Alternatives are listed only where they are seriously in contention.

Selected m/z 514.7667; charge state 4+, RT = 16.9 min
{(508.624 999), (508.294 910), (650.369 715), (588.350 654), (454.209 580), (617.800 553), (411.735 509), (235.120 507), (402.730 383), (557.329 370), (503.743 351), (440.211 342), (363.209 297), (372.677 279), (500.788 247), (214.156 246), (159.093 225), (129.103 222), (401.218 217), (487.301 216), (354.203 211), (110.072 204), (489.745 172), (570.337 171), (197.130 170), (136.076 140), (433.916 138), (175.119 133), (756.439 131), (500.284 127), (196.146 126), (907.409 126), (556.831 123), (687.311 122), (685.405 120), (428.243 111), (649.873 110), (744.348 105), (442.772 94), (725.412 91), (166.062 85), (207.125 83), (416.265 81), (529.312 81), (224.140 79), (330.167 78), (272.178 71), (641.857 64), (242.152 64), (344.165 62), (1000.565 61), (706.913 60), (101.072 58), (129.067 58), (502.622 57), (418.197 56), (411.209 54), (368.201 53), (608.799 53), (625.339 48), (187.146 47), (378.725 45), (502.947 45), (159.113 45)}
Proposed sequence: TYREHGYVLDPHTAVAAR
Assignment confidence: 99%
PTMs: none
Calculated mass: 2055.0286 Da
Explained intensity: 44%
Backbone bonds with an ion: 10 of 17
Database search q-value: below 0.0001
Protein match: Threonine synthase (DEACI_1402, A0A8S0WN63)
Taxon: Acididesulfobacillus acetoxydans
Order taken from the database: T1-H5, L9-D10, V15-A17
Peak annotations: 588.350 -> y6, 454.209 -> b7²⁺, 617.800 -> b10²⁺, 411.735 -> y8²⁺, 235.120 -> int. PH, 402.730 -> y8-H2O²⁺, 503.743 -> b8²⁺, 363.209 -> y7²⁺, 372.677 -> b6²⁺, 487.301 -> y5, 354.203 -> y7-H2O²⁺, 110.072 -> immonium H, 570.337 -> y6-H2O, 136.076 -> immonium Y, 175.119 -> y1, 907.409 -> b7, 744.348 -> b6, 725.412 -> y7, 207.125 -> int. PH-CO, 416.265 -> y4, 344.165 -> b5²⁺, 608.799 -> b10-H2O²⁺
Apparently also in the isolation window: QIWLDKAGVKPER (3+), giving 242.152 -> b2, 401.218 -> y3, 529.312 -> y4, 685.405 -> y6, 756.439 -> y7

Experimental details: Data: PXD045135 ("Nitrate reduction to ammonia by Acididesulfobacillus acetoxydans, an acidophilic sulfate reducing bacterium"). Species of origin: Acididesulfobacillus acetoxydans. Sample conditions: strain: DSM 29876; material: cells; medium: anoxic basal medium with glycerol and yeast extract; time: mid-exponential phase; treatment: sulfate as electron acceptor (20 mM sulfate). Digest: trypsin. The peptide ions were fragmented by HCD; the mass spectrometer was Orbitrap Exploris 480.